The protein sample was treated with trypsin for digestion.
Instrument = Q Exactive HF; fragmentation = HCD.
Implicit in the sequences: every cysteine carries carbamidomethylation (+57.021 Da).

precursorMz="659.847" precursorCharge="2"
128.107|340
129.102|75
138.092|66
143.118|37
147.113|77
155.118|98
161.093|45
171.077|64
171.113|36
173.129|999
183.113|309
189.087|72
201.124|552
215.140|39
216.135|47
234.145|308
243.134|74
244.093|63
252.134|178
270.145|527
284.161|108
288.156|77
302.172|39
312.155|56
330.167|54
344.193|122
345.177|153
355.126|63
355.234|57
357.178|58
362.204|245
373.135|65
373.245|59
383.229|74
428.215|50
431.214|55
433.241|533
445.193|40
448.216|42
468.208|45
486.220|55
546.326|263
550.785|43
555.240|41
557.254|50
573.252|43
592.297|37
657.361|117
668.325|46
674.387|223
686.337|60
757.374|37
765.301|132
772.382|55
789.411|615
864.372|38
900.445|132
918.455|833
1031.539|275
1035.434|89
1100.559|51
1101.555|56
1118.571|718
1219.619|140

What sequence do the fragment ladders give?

Charge 2+ and m/z 659.847 put the neutral mass of the precursor at 1317.679 Da.

The y series is read from the C-terminus and starts from water plus a proton (19.018):
y1 147.113: +128.095 = K
y2 234.145: +87.032 = S
y3 362.204: +128.059 = Q
y4 433.241: +71.037 = A
y5 546.326: +113.085 = L/I
y6 674.387: +128.061 = Q
y7 789.411: +115.024 = D
y8 918.455: +129.044 = E
y9 1031.539: +113.084 = L/I
y10 1118.571: +87.032 = S
y11 1219.619: +101.048 = T
From the end of the y ladder to the whole peptide (MH+): 99.07 = V

b series, N-terminal end first, starting from the mass of a proton (1.007):
b2 201.124: +200.117 = a mass that would fit L/I + S, or T + V
b3 288.156: +87.032 = S

Matched to VTSLEDQLAQSK, 1317.678 Da calc. The masses do not tell L from I, so that choice is not read from the ladders.

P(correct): 0.99
Peak assignments: 147.113 is y1, 234.145 is y2, 362.204 is y3, 433.241 is y4, 546.326 is y5, 674.387 is y6, 789.411 is y7, 918.455 is y8, 1031.539 is y9, 1118.571 is y10, 1219.619 is y11, 201.124 is b2, 288.156 is b3, 129.102 is y1-H2O, 216.135 is y2-H2O, 344.193 is y3-H2O, 345.177 is y3-NH3, 657.361 is y6-NH3, 772.382 is y7-NH3, 900.445 is y8-H2O, 1100.559 is y10-H2O, 1101.555 is y10-NH3, 550.785 is y10-H2O^2+, 183.113 is b2-H2O, 270.145 is b3-H2O, 383.229 is b4-H2O, 173.129 is a2, 161.093 is internal TS-CO, 171.077 is internal TS-H2O, 189.087 is internal TS, 215.140 is internal LE-CO, 243.134 is internal LE, 244.093 is internal DQ, 284.161 is internal TSL-H2O, 302.172 is internal TSL, 312.155 is internal SLE-H2O, 330.167 is internal SLE, 355.126 is internal EDQ-H2O, 357.178 is internal DQL, 373.135 is internal EDQ, 428.215 is internal DQLA, 431.214 is internal TSLE, 445.193 is internal SLED, 486.220 is internal LEDQ
Likely also present: GLLGNVSDDGESR (2+), giving 171.113 is b2, 448.216 is y4, 765.301 is y7, 864.372 is y8, 1035.434 is y10